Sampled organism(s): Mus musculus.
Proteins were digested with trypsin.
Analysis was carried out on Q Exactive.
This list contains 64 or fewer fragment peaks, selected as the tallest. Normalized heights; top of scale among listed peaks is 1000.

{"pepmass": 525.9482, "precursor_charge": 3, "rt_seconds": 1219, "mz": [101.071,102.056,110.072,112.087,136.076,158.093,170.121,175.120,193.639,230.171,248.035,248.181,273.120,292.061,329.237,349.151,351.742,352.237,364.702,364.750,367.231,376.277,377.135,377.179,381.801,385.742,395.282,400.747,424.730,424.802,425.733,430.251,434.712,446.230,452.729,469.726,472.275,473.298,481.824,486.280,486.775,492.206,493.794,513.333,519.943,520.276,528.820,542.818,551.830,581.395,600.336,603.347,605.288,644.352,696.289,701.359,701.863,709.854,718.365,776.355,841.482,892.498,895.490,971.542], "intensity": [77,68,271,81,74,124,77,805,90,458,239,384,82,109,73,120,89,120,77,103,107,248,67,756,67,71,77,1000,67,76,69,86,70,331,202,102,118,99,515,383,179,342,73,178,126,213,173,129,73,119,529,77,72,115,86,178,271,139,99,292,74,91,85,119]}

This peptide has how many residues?
Length: 12 residues.

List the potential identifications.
{"(tmt)-RLVSDGNIN(deam)SDR": "99%"}

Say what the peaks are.
400.747 is b5++ | 175.120 is y1 | 377.179 is y3 | 600.336 is b9++ | 230.171 is cleaved tag | 486.280 is b7++ | 492.206 is y4 | 776.355 is y7 | 701.863 is b11++ 13C | 520.276 is prec-NH3+++ | 701.359 is b11++ | 542.818 is b8++ | 519.943 is prec-H2O+++ | 158.093 is y1-NH3 | 971.542 is b7 | 581.395 is b3-NH3 | 193.639 is b1++ | 273.120 is y2-NH3 | 112.087 is Imm-R-NH3 | 605.288 is y5

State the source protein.
Spectrin beta chain, non-erythrocytic 1 (Sptbn1, Q62261), residues 1234 to 1245.